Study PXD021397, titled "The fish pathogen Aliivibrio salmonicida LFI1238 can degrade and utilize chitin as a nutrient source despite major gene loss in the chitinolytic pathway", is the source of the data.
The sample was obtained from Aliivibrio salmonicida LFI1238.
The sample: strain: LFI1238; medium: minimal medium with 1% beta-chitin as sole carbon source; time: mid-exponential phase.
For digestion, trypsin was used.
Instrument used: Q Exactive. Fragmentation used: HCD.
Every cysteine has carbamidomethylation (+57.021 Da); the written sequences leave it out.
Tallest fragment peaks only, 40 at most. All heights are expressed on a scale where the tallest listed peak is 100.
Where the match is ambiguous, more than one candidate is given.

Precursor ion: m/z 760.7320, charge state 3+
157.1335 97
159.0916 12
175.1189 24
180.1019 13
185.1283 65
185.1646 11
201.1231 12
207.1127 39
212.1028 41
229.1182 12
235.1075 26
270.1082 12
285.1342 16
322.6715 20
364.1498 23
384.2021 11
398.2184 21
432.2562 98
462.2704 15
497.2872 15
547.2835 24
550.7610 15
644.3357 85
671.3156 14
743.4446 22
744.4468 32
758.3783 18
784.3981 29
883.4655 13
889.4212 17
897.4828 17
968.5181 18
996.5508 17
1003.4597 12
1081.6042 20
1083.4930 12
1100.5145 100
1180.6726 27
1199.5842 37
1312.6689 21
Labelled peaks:
* 175.1189 = y1
* 432.2562 = y4
* 547.2835 = y5
* 644.3357 = y6
* 322.6715 = y6++
* 758.3783 = y7
* 889.4212 = y8
* 1003.4597 = y9
* 1100.5145 = y10
* 550.7610 = y10++
* 1199.5842 = y11
* 1312.6689 = y12
* 185.1283 = b2
* 968.5181 = b9
* 1081.6042 = b10
* 1180.6726 = b11
* 1083.4930 = y10-NH3
* 157.1335 = a2
* 201.1231 = SI internal
* 212.1028 = PN internal
* 229.1182 = LD internal
* 270.1082 = PDG internal
* 285.1342 = FH internal
* 384.2021 = VFH internal
* 398.2184 = FHI internal
* 497.2872 = VFHI internal
ID: ALLDTAVFHIVPNMNPDGSIR
ID confidence: 99%
Next best: nothing close
PTMs: none; Elemental formula: C101H162N28O30S; Bond coverage: 11 of 20; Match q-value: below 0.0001; Protein match: Zinc carboxypeptidase (VSAL_II0079, B6EQ65); Position in protein: 193-213; Organism: Aliivibrio salmonicida